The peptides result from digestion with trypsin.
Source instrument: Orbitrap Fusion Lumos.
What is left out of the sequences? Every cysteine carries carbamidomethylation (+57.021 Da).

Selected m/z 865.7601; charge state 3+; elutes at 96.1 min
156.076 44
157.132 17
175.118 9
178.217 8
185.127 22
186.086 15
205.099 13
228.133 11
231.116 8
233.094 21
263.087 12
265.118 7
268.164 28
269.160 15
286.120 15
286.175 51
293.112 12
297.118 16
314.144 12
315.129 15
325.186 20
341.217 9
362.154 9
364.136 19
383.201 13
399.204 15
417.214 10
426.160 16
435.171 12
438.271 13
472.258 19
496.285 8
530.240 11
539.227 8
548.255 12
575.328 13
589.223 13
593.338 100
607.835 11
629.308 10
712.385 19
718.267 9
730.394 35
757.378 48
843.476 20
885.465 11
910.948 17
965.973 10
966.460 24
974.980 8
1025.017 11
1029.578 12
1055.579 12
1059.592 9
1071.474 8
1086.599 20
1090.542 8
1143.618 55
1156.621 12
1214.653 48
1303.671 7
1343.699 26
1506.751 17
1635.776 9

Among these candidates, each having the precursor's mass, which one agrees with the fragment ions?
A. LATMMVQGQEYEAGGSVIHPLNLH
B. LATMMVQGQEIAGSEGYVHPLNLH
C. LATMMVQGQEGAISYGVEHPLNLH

Answer: A
Matched fragment ions of the b and y series: 20 for A, 13 for B and 13 for C.

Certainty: 99%
Peak labels:
- 156.076: y1
- 157.132: a2
- 185.127: b2
- 186.086: int. QG
- 205.099: int. TM-CO
- 228.133: int. VQ
- 231.116: int. MV
- 233.094: int. TM
- 263.087: int. MM
- 265.118: int. EY-CO
- 268.164: b3-H2O
- 269.160: y2
- 286.175: b3
- 293.112: int. EY
- 297.118: int. GQE-H2O
- 314.144: int. QGQ
- 315.129: int. GQE
- 325.186: int. PLN
- 341.217: int. LNL
- 362.154: int. MMV
- 364.136: int. TMM
- 383.201: y3
- 399.204: b4-H2O
- 417.214: b4
- 435.171: int. ATMM
- 438.271: int. PLNL
- 496.285: y4
- 530.240: b5-H2O
- 548.255: b5
- 593.338: y5
- 607.835: y12^2
- 629.308: b6-H2O
- 730.394: y6
- 843.476: y7
- 910.948: y17^2
- 965.973: y18-H2O^2
- 966.460: y18-NH3^2
- 974.980: y18^2
- 1029.578: y9
- 1086.599: y10
- 1143.618: y11
- 1214.653: y12
- 1343.699: y13
- 1506.751: y14